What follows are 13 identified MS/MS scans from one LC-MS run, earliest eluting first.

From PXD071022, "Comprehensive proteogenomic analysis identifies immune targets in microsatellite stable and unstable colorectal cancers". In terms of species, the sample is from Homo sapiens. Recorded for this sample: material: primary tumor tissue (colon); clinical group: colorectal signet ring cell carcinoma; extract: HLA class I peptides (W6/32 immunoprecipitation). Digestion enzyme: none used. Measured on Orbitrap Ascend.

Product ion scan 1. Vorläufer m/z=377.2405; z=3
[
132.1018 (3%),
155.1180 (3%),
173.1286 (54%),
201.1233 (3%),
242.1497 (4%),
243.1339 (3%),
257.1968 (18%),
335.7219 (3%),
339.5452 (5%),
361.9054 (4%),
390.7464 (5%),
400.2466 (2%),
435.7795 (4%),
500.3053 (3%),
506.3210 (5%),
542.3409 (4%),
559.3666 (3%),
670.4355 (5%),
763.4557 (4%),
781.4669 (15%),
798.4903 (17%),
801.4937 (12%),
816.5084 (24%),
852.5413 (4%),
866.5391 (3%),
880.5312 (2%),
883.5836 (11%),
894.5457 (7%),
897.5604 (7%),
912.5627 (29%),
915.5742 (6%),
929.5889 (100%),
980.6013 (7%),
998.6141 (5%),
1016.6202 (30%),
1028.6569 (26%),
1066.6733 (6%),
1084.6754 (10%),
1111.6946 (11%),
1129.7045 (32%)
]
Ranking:
1. TVKERKKQL, 99%
Order taken from the database: E4-K7
Assigned peaks:
- y1, 132.1018
- a2, 173.1286
- b2, 201.1233
- y2-H2O, 242.1497
- y2-NH3, 243.1339
- internal-KK, 257.1968
- b7^2, 435.7795
- y8-NH3^2, 506.3210
- internal-KERK, 542.3409
- y6, 801.4937
- b7-H2O, 852.5413
- y7-NH3, 912.5627
- y7, 929.5889
- b8-H2O, 980.6013
- b8, 998.6141
- y8, 1028.6569
- p, 1129.7045

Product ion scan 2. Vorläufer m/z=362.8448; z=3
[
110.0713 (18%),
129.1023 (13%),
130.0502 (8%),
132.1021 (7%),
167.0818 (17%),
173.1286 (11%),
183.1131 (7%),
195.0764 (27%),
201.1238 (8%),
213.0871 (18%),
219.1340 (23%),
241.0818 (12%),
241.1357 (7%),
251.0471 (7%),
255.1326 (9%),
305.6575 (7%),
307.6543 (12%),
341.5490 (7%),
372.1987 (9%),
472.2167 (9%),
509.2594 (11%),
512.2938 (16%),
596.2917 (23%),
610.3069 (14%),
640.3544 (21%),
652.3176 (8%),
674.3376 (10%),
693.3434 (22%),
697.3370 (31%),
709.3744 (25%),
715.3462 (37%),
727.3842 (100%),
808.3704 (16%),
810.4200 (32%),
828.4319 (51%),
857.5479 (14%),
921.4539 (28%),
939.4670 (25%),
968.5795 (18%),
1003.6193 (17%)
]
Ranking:
1. EETSQRHSL, 99%
Order taken from the database: R6-H7
Assigned peaks:
- immonium H, 110.0713
- y1, 132.1021
- y2-H2O, 201.1238
- y2, 219.1340
- b2-H2O, 241.0818
- internal-SQR, 372.1987
- internal-SQRH, 509.2594
- y4, 512.2938
- y5, 640.3544
- y6-H2O, 709.3744
- y6, 727.3842
- y7-H2O, 810.4200
- y7, 828.4319
- y8-H2O, 939.4670

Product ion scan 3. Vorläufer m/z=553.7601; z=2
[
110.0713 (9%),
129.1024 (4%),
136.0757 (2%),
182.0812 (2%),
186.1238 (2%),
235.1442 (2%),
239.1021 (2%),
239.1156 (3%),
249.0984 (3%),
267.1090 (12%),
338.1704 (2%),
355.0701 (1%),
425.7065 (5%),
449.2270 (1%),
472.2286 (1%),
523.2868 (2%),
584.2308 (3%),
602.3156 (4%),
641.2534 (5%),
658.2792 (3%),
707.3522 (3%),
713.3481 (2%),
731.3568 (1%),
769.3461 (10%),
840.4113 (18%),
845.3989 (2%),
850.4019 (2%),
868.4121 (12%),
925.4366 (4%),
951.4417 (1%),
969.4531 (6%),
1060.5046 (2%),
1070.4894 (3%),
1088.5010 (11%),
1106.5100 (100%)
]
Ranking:
1. HESTEGKVGY, 99%
Order taken from the database: S3-E5
Assigned peaks:
- immonium H, 110.0713
- immonium Y, 136.0757
- y1, 182.0812
- internal-GK, 186.1238
- y2, 239.1021
- a2, 239.1156
- b2-H2O, 249.0984
- b2, 267.1090
- y3, 338.1704
- b8-H2O^2, 425.7065
- y5, 523.2868
- b5, 584.2308
- b6, 641.2534
- b7, 769.3461
- y8, 840.4113
- b8-H2O, 850.4019
- b8, 868.4121
- b9, 925.4366
- y9-H2O, 951.4417
- y9, 969.4531
- p, 1106.5100

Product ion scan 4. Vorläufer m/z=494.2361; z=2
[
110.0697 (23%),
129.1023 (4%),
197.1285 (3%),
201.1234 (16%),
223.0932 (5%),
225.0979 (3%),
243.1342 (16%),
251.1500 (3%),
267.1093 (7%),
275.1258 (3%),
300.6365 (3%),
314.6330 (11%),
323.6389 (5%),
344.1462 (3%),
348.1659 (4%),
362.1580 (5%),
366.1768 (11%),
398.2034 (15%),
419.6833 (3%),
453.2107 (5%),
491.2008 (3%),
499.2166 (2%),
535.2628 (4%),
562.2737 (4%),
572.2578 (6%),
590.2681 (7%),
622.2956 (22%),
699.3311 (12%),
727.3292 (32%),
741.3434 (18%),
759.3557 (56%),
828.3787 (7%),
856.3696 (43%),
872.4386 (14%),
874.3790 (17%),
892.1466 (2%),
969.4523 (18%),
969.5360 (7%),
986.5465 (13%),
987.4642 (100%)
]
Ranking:
1. DLHSHHEL, 99%
Order taken from the database: none
Assigned peaks:
- immonium H, 110.0697
- a2, 201.1234
- internal-HS, 225.0979
- y2-H2O, 243.1342
- internal-LH, 251.1500
- internal-HE, 267.1093
- internal-HH, 275.1258
- internal-HSH-H2O, 344.1462
- b3-H2O, 348.1659
- internal-HSH, 362.1580
- b3, 366.1768
- y3, 398.2034
- b7-H2O^2, 419.6833
- b4, 453.2107
- internal-SHHE, 491.2008
- internal-HSHH, 499.2166
- y4, 535.2628
- a5, 562.2737
- b5-H2O, 572.2578
- b5, 590.2681
- y5, 622.2956
- a6, 699.3311
- b6, 727.3292
- y6-H2O, 741.3434
- y6, 759.3557
- a7, 828.3787
- b7, 856.3696
- y7, 872.4386
- p, 987.4642

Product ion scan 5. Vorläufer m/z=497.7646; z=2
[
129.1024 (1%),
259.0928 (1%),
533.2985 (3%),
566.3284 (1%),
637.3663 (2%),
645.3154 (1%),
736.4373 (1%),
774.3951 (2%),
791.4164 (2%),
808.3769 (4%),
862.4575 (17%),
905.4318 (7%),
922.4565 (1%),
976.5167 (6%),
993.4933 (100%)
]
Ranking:
1. EEVAGKKSF, 90%
Order taken from the database: G5-F9
Assigned peaks:
- b2, 259.0928
- y5, 566.3284
- y6, 637.3663
- y7, 736.4373

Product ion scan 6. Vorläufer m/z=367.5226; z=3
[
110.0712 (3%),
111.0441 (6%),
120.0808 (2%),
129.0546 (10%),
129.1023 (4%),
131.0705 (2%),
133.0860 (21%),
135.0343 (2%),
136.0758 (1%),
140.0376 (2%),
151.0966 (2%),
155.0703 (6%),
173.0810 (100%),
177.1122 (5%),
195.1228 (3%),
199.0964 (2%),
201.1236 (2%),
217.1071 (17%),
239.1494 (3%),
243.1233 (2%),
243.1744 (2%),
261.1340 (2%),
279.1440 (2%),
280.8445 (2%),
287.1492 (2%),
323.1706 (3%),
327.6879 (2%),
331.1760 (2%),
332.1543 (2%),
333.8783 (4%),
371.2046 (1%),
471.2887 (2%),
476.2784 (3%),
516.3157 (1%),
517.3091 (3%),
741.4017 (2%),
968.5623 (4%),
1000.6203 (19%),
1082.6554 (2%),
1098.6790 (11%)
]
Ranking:
1. MEVSHTQRL, 90%
Order taken from the database: M1-V3, T6-L9
Assigned peaks:
- immonium H, 110.0712
- y5^2, 327.6879
- y6^2, 371.2046
- y4, 517.3091
- y6, 741.4017

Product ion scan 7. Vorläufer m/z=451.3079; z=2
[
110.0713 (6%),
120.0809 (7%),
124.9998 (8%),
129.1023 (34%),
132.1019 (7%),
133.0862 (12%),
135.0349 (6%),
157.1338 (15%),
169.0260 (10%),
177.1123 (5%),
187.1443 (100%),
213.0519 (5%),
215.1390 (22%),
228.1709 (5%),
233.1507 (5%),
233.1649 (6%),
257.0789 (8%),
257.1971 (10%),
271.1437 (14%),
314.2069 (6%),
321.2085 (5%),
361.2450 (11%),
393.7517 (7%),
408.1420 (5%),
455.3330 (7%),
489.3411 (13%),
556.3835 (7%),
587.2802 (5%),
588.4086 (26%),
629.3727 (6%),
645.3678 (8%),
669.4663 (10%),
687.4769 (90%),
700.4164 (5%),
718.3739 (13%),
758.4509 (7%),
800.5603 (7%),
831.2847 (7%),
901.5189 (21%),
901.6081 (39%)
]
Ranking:
1. TLVVKKTL, 99%
Order taken from the database: none
Assigned peaks:
- y1, 132.1019
- a2, 187.1443
- b2, 215.1390
- internal-VK, 228.1709
- y2, 233.1507
- internal-KK, 257.1971
- b3, 314.2069
- y3, 361.2450
- internal-VVKK, 455.3330
- y4, 489.3411
- y5, 588.4086
- b6, 669.4663
- y6, 687.4769
- y7, 800.5603
- p, 901.6081

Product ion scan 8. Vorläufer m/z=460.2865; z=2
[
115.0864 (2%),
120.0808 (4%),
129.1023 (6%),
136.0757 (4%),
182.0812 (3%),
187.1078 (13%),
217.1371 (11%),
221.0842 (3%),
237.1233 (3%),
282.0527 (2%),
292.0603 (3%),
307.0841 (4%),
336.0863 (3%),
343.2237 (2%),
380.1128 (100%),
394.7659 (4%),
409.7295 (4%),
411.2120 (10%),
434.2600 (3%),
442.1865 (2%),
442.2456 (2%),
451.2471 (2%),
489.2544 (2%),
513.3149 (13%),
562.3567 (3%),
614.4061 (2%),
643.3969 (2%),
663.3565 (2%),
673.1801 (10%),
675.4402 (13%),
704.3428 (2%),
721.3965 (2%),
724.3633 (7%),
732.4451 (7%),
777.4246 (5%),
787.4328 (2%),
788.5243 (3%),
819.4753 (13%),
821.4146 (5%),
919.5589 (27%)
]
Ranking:
1. MLLKKSSL, 90%
Order taken from the database: S6-L8
Assigned peaks:
- a2, 217.1371
- y7^2, 394.7659
- y4, 434.2600
- y5, 562.3567
- b5, 614.4061
- y6, 675.4402
- y7, 788.5243
- p, 919.5589

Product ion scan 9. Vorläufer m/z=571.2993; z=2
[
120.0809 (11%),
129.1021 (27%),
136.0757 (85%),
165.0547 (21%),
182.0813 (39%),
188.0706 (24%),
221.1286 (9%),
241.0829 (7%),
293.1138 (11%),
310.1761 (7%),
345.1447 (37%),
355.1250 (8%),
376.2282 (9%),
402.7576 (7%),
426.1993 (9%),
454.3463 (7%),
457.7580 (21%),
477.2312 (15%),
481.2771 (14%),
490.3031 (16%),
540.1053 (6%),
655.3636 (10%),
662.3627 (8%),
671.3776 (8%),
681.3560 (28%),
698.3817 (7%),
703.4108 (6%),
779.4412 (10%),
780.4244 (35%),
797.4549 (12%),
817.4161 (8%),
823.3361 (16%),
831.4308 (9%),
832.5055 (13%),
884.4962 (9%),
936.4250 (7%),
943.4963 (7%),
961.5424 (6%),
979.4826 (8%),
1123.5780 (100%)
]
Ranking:
1. QENVKVVYY, 99%
Order taken from the database: Q1-E2, N3-V4, K5-V6
Assigned peaks:
- immonium Y, 136.0757
- y1, 182.0813
- b2-NH3, 241.0829
- y2, 345.1447
- b3-NH3, 355.1250
- internal-KVVY, 490.3031
- y5, 671.3776
- b6-NH3, 681.3560
- b6, 698.3817
- b7-H2O, 779.4412
- b7-NH3, 780.4244
- b7, 797.4549
- y7, 884.4962
- b8-NH3, 943.4963

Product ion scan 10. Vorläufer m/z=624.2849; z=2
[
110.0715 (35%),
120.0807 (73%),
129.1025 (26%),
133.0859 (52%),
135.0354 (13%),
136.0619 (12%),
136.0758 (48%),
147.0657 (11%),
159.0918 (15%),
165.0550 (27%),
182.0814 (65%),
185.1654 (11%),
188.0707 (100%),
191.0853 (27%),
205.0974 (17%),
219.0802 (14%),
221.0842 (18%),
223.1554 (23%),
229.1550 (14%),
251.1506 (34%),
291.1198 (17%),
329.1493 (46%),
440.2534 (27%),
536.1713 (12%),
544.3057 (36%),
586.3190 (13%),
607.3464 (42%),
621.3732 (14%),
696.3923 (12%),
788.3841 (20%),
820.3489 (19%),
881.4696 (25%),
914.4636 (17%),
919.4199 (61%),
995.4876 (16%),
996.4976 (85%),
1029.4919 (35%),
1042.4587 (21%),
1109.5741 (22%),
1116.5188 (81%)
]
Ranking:
1. MSDSDKVGVFY, 99%
Order taken from the database: S4-D5, K6-G8
Assigned peaks:
- immonium F, 120.0807
- immonium Y, 136.0758
- y1, 182.0814
- a2, 191.0853
- b2, 219.0802
- y2, 329.1493
- b5, 536.1713
- b8, 820.3489
- y8, 914.4636
- b9, 919.4199
- y9, 1029.4919
- y10, 1116.5188

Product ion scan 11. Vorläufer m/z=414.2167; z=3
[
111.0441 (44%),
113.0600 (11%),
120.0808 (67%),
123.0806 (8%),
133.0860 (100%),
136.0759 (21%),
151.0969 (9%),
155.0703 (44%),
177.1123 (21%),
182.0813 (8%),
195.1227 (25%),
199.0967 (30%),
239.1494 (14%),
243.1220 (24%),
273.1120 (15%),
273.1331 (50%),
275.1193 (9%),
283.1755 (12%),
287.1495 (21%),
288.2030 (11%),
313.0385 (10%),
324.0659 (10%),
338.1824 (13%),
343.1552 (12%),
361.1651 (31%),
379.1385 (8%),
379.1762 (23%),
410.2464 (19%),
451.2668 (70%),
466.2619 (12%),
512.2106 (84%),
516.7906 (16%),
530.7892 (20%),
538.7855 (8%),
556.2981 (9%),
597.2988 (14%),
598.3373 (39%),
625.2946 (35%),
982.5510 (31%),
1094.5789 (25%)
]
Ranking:
1. EEDRLFIRY, 99%
Order taken from the database: D3-L5
Assigned peaks:
- immonium F, 120.0808
- immonium Y, 136.0759
- y1, 182.0813
- y2, 338.1824
- y3, 451.2668
- b4-H2O, 512.2106
- y8^2, 556.2981
- y4, 598.3373
- b5-H2O, 625.2946
- y7, 982.5510

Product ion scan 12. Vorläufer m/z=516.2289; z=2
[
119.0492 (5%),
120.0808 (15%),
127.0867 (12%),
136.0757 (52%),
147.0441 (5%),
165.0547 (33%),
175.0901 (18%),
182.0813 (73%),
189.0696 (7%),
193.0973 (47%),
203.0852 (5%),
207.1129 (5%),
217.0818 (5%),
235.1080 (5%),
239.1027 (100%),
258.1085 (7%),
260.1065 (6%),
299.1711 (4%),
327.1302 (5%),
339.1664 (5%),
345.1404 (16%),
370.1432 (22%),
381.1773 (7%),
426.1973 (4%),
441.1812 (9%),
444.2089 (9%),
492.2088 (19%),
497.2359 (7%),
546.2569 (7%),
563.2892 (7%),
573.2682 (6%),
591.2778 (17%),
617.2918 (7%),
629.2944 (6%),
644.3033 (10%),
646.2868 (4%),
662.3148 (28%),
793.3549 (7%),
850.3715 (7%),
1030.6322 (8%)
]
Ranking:
1. FSEQVAMGY, 99%
Order taken from the database: F1-S2, E3-Q4
Assigned peaks:
- immonium F, 120.0808
- immonium Y, 136.0757
- internal-AM-CO, 175.0901
- y1, 182.0813
- internal-MG, 189.0696
- internal-AM, 203.0852
- a2, 207.1129
- internal-SE, 217.0818
- b2, 235.1080
- y2, 239.1027
- internal-EQ, 258.1085
- internal-AMG, 260.1065
- internal-QVA, 299.1711
- internal-SEQ-H2O, 327.1302
- internal-SEQ, 345.1404
- y3, 370.1432
- y4, 441.1812
- internal-SEQV, 444.2089
- b4, 492.2088
- b5-H2O, 573.2682
- b5, 591.2778
- b6-H2O, 644.3033
- b6, 662.3148
- b7, 793.3549
- b8, 850.3715

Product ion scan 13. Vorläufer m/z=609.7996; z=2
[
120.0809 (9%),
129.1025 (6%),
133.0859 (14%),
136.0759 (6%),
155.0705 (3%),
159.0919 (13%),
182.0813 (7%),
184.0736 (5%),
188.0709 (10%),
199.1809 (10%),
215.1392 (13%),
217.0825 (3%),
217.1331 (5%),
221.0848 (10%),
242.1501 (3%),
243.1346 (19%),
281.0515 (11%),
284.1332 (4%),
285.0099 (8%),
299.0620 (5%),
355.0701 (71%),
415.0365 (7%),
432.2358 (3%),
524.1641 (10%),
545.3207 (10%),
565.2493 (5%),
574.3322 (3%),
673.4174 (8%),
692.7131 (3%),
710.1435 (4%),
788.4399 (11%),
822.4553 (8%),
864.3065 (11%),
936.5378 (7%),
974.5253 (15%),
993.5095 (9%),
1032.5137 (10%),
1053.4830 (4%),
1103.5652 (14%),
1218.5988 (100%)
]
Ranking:
1. DEWDKLARW, 99%
Order taken from the database: A7-W9
Assigned peaks:
- immonium W, 159.0919
- a2, 217.0825
- y3, 432.2358
- y4, 545.3207
- y5, 673.4174
- y6, 788.4399
- y7, 974.5253
- y8, 1103.5652
- p, 1218.5988